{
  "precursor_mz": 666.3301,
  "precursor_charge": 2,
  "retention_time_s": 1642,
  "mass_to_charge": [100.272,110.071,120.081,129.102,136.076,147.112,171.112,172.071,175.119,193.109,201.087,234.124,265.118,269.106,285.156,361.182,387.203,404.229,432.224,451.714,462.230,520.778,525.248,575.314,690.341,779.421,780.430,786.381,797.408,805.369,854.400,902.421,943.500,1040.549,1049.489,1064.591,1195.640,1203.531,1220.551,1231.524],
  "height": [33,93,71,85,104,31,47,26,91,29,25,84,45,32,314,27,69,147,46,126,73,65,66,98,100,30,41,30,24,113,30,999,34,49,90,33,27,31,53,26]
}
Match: YEPYGDYVVVK (uncertain)
Measured neutral mass: 1330.646 Da
Marked peaks: y1-H2O (129.102); imm. Y (136.076); y1 (147.112); a2 (265.118); y7 (779.421)
Likely interfering peptide: LGNFPDDITADR, 2+, precursor 667.32. Ions: b2 (171.112); y1 (175.119); b3 (285.156); y3 (361.182); b4 (432.224); y4 (462.230); y5 (575.314); y6 (690.341); y7 (805.369); y8 (902.421); y9 (1049.489); y11 (1220.551)

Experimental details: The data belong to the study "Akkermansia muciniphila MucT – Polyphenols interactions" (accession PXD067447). Organism of origin: Akkermansia muciniphila ATCC BAA-835. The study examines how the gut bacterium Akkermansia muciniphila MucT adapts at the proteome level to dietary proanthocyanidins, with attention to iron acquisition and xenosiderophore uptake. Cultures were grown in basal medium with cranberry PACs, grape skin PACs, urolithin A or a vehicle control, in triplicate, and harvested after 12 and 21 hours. The protein sample was treated with trypsin for digestion. The instrument in this experiment was Orbitrap Exploris 480; ions were fragmented by HCD.